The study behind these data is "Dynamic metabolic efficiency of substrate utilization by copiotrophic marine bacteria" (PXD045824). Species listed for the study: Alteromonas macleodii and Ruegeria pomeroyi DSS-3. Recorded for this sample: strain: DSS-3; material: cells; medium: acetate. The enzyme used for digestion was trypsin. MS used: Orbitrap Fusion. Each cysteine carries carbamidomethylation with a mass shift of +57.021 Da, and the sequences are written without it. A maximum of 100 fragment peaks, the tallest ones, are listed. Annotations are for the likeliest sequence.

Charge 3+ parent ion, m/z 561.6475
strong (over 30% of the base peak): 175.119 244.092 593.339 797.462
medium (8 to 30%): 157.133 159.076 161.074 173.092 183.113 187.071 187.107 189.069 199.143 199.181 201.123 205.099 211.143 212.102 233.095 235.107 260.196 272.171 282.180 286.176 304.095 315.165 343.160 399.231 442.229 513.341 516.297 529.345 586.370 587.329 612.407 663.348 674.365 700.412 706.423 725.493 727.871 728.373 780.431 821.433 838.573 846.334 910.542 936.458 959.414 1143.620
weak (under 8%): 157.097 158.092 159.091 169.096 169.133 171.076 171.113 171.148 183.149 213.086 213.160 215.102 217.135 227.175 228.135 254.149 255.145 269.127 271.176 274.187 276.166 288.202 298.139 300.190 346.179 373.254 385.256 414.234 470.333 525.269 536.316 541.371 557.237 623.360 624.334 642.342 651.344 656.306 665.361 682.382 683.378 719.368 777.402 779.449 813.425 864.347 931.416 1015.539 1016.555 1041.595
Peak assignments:
ion	m/z
y1	175.119
y2	288.202
y4	529.345
y5	586.370
y6	700.412
y7	797.462
y7++	399.231
y8	910.542
y9	1041.595
b3	244.092
b4	343.160
b5	442.229
b7	642.342
y1-NH3	158.092
y2-NH3	271.176
y6-NH3	683.378
y7-NH3	780.431
b7-H2O	624.334
a4	315.165
a5	414.234
int. VVT-H2O	282.180
int. VVT	300.190
int. TML	346.179
Peptide: GADVVVTMLPNGQILR
Confidence: 99%
Other candidates: none in contention
Formula: C73H127N21O22S
Mass error: +1.3 ppm
Explained intensity: 34%
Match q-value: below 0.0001
Taxon: Ruegeria pomeroyi
Neutral mass: 1681.921 Da
Order not fixed by the main ion series: G1-D3, V6-T7, Q13-I14
Probable co-eluting peptide: TALILVGPVLK, 2+, precursor 562.38. Ions: b2 173.092, y2 260.196, b3 286.176, y5 513.341, y6 612.407, y7 725.493, y8 838.573